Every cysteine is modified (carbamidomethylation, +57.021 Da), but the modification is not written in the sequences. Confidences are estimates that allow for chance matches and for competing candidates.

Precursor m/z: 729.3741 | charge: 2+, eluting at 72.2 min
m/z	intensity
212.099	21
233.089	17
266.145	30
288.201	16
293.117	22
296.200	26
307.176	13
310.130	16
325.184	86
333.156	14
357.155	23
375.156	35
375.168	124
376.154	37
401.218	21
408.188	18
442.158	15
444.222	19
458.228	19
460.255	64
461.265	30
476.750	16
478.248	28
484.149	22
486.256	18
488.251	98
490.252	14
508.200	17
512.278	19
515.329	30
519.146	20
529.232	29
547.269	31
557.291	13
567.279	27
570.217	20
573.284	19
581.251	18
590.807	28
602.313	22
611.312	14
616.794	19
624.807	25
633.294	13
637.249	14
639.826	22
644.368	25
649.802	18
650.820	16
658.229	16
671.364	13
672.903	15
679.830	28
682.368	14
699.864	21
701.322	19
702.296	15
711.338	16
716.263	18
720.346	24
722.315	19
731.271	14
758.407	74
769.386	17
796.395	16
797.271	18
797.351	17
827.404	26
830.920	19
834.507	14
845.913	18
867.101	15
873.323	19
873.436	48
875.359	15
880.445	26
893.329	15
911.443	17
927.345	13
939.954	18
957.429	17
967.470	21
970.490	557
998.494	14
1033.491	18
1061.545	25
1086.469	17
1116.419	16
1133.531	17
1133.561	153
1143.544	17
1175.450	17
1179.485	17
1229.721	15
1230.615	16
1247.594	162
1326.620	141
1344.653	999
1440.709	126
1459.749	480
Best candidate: IPNYPDNENILR [confident, 99%]
Formula: C64H100N18O21
Share of listed intensity explained: 53%
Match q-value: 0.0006
Taxon: Flavobacterium johnsoniae
Order taken from the database: N9-I10, L11-R12
Annotated peaks: y2 288.201 | y4 515.329 | y5 644.368 | y6 758.407 | y7 873.436 | y8 970.490 | y9 1133.561 | y9²⁺ 567.279 | y10 1247.594 | y11 1344.653 | b3 325.184 | b4 488.251 | y8-H2O²⁺ 476.750 | y11-H2O 1326.620 | b3-H2O 307.176 | b7-NH3 797.351 | a4 460.255

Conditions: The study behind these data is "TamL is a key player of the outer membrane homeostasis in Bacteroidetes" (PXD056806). Organism(s): Flavobacterium johnsoniae. Sample details: medium: CYE medium. Proteins were subjected to digestion with trypsin. The mass spectrometer used for acquisition was timsTOF Pro.